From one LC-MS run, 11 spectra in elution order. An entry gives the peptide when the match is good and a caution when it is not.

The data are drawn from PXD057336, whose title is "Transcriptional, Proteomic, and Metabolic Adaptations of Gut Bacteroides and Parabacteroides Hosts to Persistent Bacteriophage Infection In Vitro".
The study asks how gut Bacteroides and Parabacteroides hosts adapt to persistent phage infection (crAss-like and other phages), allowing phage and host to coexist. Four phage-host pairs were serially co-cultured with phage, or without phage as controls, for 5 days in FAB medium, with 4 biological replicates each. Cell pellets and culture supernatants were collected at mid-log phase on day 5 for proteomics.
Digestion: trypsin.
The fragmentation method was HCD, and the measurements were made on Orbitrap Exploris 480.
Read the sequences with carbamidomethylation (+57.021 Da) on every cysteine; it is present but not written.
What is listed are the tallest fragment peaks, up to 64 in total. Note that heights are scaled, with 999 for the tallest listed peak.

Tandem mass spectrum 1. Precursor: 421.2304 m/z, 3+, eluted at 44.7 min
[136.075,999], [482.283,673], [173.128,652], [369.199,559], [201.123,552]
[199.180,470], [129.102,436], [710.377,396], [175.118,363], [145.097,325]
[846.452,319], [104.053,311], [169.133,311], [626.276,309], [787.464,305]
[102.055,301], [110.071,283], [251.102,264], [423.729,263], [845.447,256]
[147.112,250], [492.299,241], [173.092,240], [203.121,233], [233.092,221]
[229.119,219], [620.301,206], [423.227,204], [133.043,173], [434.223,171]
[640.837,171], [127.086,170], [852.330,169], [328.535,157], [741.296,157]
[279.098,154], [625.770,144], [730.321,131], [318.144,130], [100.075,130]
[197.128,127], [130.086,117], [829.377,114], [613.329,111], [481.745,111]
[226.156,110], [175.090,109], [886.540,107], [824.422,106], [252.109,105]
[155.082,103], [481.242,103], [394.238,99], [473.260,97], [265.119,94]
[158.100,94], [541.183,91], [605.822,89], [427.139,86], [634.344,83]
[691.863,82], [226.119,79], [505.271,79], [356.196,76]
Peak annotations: 147.112 is y1, 787.464 is y7, 394.238 is y7^2+, 886.540 is y8, 492.299 is y9^2+, 328.535 is y9^3+, 279.098 is b2, 129.102 is y1-H2O, 130.086 is y1-NH3, 251.102 is a2, 136.075 is imm Y
Best match: YDPVN(+0.98)KVNAIK
How sure: very low, 35%
Alternatives: YDPVNKVN(+0.98)AIK (very low, 30%)
The peaks do not settle the modification site.

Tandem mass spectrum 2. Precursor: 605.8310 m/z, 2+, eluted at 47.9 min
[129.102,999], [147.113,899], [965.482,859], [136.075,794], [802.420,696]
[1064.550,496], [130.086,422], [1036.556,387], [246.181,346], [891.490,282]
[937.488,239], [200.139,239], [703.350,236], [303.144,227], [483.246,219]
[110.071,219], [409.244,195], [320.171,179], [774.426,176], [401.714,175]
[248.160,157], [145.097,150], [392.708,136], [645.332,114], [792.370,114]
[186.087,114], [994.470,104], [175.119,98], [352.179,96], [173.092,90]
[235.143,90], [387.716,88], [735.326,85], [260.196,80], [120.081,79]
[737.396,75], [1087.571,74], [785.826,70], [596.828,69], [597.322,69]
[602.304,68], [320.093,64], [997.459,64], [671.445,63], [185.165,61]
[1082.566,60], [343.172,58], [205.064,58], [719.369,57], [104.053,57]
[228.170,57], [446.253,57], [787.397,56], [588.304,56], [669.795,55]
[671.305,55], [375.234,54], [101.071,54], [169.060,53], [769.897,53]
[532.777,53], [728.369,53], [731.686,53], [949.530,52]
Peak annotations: 147.113 is y1, 246.181 is y2, 409.244 is y3, 891.490 is y8, 446.253 is y8^2+, 320.171 is b2, 602.304 is b5, 703.350 is b6, 352.179 is b6^2+, 802.420 is b7, 401.714 is b7^2+, 965.482 is b8, 483.246 is b8^2+, 1064.550 is b9, 532.777 is b9^2+, 129.102 is y1-H2O, 130.086 is y1-NH3, 228.170 is y2-H2O, 303.144 is b2-NH3, 343.172 is b6-H2O^2+, 392.708 is b7-H2O^2+, 774.426 is a7, 937.488 is a8, 1036.556 is a9, 596.828 is prec-H2O^2+, 597.322 is prec-NH3^2+, 186.087 is internal GQ, 101.071 is imm Q, 136.075 is imm Y
Best match: YRPGQTVYVK
How sure: very high, 99%
Modified residues: none
Elemental formula: C56H87N15O15
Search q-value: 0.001
Residues the ladder does not order: Y1-R2, P3-Q5

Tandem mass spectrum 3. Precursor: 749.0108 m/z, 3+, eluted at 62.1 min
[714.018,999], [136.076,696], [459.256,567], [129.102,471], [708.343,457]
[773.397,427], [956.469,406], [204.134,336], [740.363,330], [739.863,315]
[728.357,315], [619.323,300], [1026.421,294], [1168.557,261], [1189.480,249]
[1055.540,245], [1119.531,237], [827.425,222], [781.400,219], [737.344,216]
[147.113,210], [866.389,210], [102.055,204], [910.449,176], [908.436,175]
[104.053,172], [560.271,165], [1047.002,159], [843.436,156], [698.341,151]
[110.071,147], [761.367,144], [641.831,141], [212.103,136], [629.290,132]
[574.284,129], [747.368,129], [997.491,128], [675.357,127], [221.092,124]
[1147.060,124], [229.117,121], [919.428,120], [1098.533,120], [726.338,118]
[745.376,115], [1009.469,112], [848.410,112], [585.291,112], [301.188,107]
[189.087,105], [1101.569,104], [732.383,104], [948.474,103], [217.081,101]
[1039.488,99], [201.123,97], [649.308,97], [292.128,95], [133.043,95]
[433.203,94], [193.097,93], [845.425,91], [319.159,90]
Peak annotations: 147.113 is y1, 459.256 is y4, 574.284 is y5, 737.344 is y6, 866.389 is y7, 1026.421 is y8, 1189.480 is y9, 629.290 is b6, 728.357 is b7, 827.425 is b8, 956.469 is b9, 1055.540 is b10, 129.102 is y1-H2O, 102.055 is imm E, 133.043 is imm C(cam), 136.076 is imm Y
Best match: KNEAGEVVEVYCEYDPNTK picked at isotope +1
How sure: very high, 99%
Modified residues: only the fixed ones
Elemental formula: C96H146N24O36S
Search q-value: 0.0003
Residues the ladder does not order: K1-E6, P16-T18

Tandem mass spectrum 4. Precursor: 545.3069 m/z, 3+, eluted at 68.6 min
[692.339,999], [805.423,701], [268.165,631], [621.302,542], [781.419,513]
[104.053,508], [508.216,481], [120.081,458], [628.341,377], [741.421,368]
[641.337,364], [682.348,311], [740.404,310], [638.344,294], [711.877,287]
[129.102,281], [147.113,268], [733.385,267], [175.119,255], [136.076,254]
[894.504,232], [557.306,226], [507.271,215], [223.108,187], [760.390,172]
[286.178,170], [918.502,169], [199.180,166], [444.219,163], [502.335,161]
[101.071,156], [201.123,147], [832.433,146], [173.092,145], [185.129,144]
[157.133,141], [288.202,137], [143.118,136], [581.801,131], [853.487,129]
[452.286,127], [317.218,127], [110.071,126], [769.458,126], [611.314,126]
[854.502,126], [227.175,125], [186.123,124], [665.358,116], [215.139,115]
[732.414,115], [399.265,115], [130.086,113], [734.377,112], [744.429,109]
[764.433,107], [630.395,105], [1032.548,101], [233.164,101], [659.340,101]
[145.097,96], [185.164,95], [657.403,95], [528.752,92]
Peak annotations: 175.119 is y1, 641.337 is y6, 740.404 is y7, 853.487 is y8, 611.314 is b5, 682.348 is b6, 781.419 is b7, 894.504 is b8, 638.344 is b12^2+
Best match: RPELDAVIVANN(-17.03)IAR
How sure: low, 40%
Alternatives: RPELDAVIVAN(-17.03)NIAR (very low, 35%)
The peaks do not settle the modification site.

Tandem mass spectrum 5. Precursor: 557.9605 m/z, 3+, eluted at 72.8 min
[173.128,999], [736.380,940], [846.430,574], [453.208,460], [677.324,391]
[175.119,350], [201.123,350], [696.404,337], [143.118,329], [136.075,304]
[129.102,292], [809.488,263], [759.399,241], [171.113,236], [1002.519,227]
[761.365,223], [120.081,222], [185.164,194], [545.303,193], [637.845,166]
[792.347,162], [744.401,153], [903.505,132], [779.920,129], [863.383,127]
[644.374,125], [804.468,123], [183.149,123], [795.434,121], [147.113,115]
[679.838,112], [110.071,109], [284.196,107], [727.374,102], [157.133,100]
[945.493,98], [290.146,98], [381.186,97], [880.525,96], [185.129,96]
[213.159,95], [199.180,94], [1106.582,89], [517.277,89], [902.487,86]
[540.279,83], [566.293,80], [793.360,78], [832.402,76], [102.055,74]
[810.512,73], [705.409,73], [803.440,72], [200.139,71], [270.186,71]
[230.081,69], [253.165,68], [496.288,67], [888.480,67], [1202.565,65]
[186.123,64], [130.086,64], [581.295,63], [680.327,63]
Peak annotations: 175.119 is y1, 290.146 is y2, 453.208 is y3, 566.293 is y4, 677.324 is y5, 792.347 is y6, 863.383 is y7, 1202.565 is y10, 679.838 is y11^2+, 736.380 is y12^2+, 201.123 is b2, 696.404 is b6, 809.488 is b7, 880.525 is b8, 1106.582 is b10, 727.374 is y12-H2O^2+, 173.128 is a2, 157.133 is internal LA-CO, 185.129 is internal LA, 496.288 is internal IRPE, 102.055 is imm E, 136.075 is imm Y
Best match: SLIRPELADE(-18.01)LYDR
How sure: moderate, 80%
Alternatives: SLIRPELAD(-18.01)ELYDR (very low, 10%)
The peaks do not settle the modification site.

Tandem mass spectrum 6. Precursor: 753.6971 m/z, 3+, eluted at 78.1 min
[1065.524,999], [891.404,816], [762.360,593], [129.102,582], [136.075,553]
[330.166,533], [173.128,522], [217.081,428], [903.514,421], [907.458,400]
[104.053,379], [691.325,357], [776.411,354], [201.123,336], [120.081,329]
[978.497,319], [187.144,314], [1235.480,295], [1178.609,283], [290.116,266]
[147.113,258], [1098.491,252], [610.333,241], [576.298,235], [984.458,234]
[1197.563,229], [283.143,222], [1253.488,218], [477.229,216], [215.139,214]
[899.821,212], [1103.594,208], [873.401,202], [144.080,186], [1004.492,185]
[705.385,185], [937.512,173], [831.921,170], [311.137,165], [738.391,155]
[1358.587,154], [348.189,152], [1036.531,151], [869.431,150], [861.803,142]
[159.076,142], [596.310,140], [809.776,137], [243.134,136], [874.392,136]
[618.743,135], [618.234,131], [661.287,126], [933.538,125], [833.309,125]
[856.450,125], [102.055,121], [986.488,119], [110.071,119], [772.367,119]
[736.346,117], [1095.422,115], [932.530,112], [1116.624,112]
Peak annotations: 147.113 is y1, 610.333 is y5, 738.391 is y7, 869.431 is y8, 984.458 is y9, 1358.587 is y12, 159.076 is b2, 290.116 is b3, 129.102 is y1-H2O, 1065.524 is y10-H2O, 102.055 is imm E, 104.053 is imm M, 110.071 is imm H
Best match: TGMVEVVALCDVDMGAPHTQK picked at isotope +1
How sure: high, 90%
Modified residues: only the fixed ones
Elemental formula: C94H156N26O32S3
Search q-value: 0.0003
Residues the ladder does not order: T1-G2, V4-L9, C10-V12, G15-A16, P17-Q20

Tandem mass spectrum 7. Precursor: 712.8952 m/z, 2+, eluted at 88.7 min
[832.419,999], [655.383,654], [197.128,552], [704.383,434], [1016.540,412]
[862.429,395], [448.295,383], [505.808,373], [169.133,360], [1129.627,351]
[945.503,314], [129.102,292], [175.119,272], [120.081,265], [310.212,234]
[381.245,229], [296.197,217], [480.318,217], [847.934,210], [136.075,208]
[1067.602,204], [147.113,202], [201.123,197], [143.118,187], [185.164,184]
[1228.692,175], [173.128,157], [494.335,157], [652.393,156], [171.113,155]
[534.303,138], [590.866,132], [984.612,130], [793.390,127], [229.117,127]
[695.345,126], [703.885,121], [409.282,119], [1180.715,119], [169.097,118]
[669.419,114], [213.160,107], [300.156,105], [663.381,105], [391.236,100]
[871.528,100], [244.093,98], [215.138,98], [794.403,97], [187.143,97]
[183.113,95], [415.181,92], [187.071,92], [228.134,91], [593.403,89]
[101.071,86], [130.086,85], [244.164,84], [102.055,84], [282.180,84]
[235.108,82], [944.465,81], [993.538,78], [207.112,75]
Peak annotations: 175.119 is y1, 669.419 is y5, 448.295 is y7^2+, 505.808 is y8^2+, 655.383 is y11^2+, 229.117 is b2, 300.156 is b3, 415.181 is b4, 652.393 is y5-NH3, 201.123 is a2, 703.885 is prec-H2O^2+, 704.383 is prec-NH3^2+, 101.071 is imm Q
Best match: N(+0.98)LADDILPQLRR
How sure: very high, 99%
Modified residues: deamidation on N1
Elemental formula: C61H105N19O20
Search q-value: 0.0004
Residues the ladder does not order: P8-R11

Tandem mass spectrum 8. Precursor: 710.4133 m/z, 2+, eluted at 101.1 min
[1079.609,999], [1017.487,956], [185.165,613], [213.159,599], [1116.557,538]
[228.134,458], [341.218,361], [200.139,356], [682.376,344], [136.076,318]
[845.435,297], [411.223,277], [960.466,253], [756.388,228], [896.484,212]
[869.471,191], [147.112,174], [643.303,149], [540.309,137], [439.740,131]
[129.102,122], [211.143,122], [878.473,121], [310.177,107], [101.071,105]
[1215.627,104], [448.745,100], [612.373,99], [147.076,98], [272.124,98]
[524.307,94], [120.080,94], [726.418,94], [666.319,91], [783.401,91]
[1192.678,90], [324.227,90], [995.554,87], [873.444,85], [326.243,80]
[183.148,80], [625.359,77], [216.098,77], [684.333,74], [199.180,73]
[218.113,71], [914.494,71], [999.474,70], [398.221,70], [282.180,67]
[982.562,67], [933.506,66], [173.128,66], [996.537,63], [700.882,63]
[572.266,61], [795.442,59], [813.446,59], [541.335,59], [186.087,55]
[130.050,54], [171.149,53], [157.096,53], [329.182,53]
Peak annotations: 147.112 is y1, 572.266 is y6, 643.303 is y7, 756.388 is y8, 869.471 is y9, 982.562 is y10, 1079.609 is y11, 540.309 is y11^2+, 228.134 is b2, 341.218 is b3, 129.102 is y1-H2O, 200.139 is a2, 272.124 is internal GVD, 324.227 is internal LLP
Best match: NLLPLIIAN(-17.03)GGVDK
How sure: moderate, 70%

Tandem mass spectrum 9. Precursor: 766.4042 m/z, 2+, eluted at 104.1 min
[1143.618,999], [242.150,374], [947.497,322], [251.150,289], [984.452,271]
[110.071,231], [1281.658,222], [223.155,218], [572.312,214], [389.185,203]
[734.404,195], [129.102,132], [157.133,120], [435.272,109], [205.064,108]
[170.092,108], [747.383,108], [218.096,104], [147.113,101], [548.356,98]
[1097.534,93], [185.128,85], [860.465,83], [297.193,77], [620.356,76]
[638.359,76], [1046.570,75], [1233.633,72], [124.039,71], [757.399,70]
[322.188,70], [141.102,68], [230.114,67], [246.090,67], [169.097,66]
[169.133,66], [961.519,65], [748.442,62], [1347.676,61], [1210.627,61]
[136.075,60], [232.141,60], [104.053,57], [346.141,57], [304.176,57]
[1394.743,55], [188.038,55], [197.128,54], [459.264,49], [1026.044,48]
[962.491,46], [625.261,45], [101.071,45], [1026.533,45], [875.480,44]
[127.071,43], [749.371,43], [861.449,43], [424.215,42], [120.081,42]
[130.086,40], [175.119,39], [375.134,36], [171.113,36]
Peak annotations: no assignments
Best match: unassigned

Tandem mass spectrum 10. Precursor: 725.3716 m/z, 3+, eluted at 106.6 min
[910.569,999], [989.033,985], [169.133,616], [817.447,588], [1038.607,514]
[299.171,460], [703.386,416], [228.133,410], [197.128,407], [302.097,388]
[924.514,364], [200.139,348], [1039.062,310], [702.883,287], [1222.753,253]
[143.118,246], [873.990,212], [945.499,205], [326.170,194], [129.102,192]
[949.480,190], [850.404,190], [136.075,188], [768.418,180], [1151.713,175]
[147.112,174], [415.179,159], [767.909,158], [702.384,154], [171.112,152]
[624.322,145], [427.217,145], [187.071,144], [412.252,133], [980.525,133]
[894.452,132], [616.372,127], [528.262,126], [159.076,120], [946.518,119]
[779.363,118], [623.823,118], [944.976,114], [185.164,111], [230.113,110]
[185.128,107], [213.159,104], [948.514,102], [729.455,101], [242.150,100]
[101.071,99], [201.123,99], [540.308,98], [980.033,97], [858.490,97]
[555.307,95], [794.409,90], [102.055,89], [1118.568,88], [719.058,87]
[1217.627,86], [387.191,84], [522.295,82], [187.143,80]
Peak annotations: 147.112 is y1, 616.372 is y5, 729.455 is y6, 858.490 is y7, 187.071 is b2, 302.097 is b3, 415.179 is b4, 528.262 is b5, 129.102 is y1-H2O, 159.076 is a2, 101.071 is imm Q, 102.055 is imm E
Best match: DADILIDDAANTSEIIEQVK picked at isotope +1
How sure: high, 90%
Modified residues: none
Elemental formula: C92H153N23O37
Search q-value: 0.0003
Protein match: Polyphosphate kinase (ppk, A0A412YDD3)
Residues the ladder does not order: D1-A2, I6-S13, I16-V19

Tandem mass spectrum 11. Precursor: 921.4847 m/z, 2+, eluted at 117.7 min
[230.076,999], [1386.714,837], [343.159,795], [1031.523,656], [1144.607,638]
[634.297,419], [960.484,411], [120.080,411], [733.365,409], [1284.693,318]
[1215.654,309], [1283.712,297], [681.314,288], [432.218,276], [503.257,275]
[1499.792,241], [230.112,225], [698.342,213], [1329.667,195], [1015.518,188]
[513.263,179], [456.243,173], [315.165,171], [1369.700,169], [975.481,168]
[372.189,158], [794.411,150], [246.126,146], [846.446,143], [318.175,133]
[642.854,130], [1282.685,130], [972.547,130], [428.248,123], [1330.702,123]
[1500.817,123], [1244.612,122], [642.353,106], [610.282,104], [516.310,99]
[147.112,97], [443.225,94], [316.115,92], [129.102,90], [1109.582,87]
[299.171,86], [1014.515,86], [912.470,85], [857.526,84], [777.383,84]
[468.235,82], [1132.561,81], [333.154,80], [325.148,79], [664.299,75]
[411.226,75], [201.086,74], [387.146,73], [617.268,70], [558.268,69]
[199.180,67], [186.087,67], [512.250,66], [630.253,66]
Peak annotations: 147.112 is y1, 318.175 is y3, 432.218 is y4, 503.257 is y5, 634.297 is y6, 733.365 is y7, 846.446 is y8, 960.484 is y9, 1031.523 is y10, 1144.607 is y11, 1215.654 is y12, 1386.714 is y14, 1499.792 is y15, 230.076 is b2, 343.159 is b3, 456.243 is b4, 513.263 is b5, 698.342 is b7, 1109.582 is b11, 129.102 is y1-H2O, 617.268 is y6-NH3, 325.148 is b3-H2O, 610.282 is b6-NH3, 681.314 is b7-NH3, 315.165 is a3, 428.248 is a4, 912.470 is prec-H2O^2+, 186.087 is internal NA, 299.171 is internal NAL
Best match: NN(+0.98)LLGNALANIVMANGNK
How sure: moderate, 65%
Alternatives: N(+0.98)NLLGNALANIVMANGNK (very low, 35%)
The peaks do not settle the modification site.
Protein match: Arginine--tRNA ligase (argS, A0A6N2UXY6)